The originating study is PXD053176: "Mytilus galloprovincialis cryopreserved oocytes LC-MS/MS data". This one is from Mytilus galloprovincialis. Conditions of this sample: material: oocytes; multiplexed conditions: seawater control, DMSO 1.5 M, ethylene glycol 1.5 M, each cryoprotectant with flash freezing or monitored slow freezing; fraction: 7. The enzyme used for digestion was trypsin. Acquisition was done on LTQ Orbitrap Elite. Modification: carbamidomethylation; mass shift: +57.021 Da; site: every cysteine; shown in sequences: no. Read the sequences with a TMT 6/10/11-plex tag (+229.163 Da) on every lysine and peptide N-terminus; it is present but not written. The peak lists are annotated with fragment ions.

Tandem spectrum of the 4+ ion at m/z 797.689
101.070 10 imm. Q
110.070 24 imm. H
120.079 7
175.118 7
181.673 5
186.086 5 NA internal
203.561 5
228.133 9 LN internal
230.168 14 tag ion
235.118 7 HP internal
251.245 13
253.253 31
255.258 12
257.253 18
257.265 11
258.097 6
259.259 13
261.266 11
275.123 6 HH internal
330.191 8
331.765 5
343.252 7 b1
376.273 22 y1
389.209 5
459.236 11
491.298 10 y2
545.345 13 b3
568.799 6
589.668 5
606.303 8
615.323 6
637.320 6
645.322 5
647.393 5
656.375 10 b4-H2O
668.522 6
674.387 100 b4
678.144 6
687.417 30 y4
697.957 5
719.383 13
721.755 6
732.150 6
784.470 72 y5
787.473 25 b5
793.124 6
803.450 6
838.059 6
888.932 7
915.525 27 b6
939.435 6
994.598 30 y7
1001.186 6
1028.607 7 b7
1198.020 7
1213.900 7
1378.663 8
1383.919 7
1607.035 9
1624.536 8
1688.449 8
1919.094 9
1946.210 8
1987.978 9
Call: ITTEIQLNAAMDYLLHHPLPPVDK, probability 0.90
PTMs: only the fixed ones
Explained intensity: 54%
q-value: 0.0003
Measured neutral mass: 3186.727 Da